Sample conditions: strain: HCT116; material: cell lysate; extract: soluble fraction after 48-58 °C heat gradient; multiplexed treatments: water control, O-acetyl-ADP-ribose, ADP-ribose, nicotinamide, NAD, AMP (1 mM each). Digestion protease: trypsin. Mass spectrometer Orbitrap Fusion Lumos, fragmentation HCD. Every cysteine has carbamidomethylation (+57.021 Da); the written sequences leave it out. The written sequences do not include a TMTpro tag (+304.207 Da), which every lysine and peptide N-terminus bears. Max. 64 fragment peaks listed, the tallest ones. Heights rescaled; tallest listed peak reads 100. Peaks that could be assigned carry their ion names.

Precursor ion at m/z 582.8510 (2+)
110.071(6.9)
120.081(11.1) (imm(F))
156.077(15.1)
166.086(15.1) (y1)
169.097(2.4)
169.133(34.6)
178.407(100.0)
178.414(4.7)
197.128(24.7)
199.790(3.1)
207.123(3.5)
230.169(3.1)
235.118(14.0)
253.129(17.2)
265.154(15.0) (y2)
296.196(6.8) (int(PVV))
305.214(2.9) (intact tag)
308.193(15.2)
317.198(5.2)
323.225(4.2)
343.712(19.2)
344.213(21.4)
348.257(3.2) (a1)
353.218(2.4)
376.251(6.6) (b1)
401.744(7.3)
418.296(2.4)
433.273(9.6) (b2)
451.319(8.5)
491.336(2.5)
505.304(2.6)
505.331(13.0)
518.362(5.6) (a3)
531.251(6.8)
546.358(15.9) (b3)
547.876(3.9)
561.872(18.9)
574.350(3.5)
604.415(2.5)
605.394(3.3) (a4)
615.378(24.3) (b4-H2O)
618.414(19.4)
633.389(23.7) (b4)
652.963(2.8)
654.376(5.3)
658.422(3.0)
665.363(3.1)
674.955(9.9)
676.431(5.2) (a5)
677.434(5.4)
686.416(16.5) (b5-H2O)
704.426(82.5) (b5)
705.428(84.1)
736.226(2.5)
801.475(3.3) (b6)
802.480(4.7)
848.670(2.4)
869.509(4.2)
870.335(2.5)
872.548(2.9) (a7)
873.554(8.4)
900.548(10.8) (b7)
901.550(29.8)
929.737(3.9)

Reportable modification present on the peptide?
No, none to report.

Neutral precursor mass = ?
The neutral mass is 1163.687 Da, from (m/z − 1.00728) × 2.

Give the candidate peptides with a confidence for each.
1. AGISAPVVF: 99%

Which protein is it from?
EKC/KEOPS complex subunit TP53RK (TP53RK, Q96S44), residues 94 to 102.

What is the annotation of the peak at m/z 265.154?
Ion: y2. m/z: 265.154. Corresponds to the last 2 residues (VF), charge 1+.

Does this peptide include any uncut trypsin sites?
No missed sites.

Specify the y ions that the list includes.
y1 and y2.